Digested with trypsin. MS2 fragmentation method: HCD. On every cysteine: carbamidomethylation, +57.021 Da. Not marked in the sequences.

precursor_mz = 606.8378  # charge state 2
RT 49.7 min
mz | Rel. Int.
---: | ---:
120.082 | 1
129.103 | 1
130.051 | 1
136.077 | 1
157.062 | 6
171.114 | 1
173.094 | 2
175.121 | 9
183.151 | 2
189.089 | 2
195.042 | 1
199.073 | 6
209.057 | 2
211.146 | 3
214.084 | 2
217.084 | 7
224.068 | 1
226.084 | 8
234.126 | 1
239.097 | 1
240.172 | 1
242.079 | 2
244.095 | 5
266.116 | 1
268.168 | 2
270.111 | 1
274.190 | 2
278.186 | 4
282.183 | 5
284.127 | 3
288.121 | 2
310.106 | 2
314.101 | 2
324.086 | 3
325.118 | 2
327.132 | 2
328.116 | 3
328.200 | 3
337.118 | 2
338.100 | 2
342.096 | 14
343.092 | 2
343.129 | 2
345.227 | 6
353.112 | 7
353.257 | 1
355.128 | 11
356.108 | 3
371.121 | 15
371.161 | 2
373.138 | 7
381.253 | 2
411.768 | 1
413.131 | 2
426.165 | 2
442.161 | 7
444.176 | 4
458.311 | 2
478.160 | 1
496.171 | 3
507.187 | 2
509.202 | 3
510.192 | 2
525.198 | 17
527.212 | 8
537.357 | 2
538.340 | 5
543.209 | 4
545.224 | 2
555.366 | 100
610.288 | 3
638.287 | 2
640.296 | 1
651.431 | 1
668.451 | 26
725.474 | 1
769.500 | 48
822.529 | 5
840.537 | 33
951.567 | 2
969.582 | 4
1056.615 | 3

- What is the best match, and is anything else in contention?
  (+42.01)-NSEATLPIAVR (confidence 99%)

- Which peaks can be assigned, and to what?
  [(175.121, "y1"), (274.190, "y2"), (345.227, "y3"), (458.311, "y4"), (555.366, "y5"), (278.186, "y5^2"), (668.451, "y6"), (769.500, "y7"), (840.537, "y8"), (969.582, "y9"), (1056.615, "y10"), (157.062, "b1"), (244.095, "b2"), (373.138, "b3"), (444.176, "b4"), (545.224, "b5"), (328.200, "y3-NH3"), (538.340, "y5-NH3"), (651.431, "y6-NH3"), (822.529, "y8-H2O"), (411.768, "y8-H2O^2"), (951.567, "y9-H2O"), (226.084, "b2-H2O"), (355.128, "b3-H2O"), (356.108, "b3-NH3"), (426.165, "b4-H2O"), (527.212, "b5-H2O"), (640.296, "b6-H2O"), (171.114, "internal-AV"), (173.094, "internal-AT"), (183.151, "internal-LP-CO"), (189.089, "internal-SE-CO"), (199.073, "internal-SE-H2O"), (211.146, "internal-LP"), (217.084, "internal-SE"), (270.111, "internal-SEA-H2O"), (282.183, "internal-PIA"), (288.121, "internal-SEA"), (381.253, "internal-PIAV")]

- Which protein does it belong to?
  Cobalamin binding intrinsic factor (CBLIF, P27352), residues 146 to 156.

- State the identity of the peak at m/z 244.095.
  mz=244.095; ion=b2; description=the first 2 residues (NS), charge 1+